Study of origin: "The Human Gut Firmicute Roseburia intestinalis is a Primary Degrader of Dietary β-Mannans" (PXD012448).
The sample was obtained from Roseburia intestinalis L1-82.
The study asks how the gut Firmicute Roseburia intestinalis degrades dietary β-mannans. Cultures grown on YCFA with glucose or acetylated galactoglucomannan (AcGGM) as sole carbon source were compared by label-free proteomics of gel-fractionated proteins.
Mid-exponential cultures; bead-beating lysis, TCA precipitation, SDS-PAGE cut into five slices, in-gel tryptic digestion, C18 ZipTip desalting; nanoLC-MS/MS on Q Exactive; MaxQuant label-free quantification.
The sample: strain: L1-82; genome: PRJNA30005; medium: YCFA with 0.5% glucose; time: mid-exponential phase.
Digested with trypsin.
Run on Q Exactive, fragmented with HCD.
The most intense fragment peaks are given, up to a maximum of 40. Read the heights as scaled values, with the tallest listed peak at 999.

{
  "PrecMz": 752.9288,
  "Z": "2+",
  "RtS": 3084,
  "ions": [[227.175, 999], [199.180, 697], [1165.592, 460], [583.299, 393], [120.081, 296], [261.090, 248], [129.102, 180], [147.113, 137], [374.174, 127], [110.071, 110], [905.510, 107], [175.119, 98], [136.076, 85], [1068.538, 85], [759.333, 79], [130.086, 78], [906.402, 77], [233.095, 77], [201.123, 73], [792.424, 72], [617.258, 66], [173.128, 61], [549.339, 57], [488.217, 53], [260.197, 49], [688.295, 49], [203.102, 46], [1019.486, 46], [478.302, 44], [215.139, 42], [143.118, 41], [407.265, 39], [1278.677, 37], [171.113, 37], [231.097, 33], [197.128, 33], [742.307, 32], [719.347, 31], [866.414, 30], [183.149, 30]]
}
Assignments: y1 147.113; y2 260.197; y3 407.265; y4 478.302; y5 549.339; y7 792.424; y8 905.510; y9 1068.538; y10 1165.592; y10(2+) 583.299; y11 1278.677; b2 227.175; y1-H2O 129.102; y1-NH3 130.086; a2 199.180; PM[+31.9898]-CO internal 233.095; PM[+31.9898] internal 261.090; IPM[+31.9898] internal 374.174; PM[+31.9898]IN internal 488.217; PM[+31.9898]INE internal 617.258; PM[+31.9898]INEA internal 688.295; imm(F) 120.081
ID: ILIPM[+31.9898]INEAAFIK
ID confidence: highly likely
PTMs: dioxidation on M5
Molecular formula: C70H117N15O19S
Share of listed intensity explained: 82%
Measured neutral mass: 1503.843 Da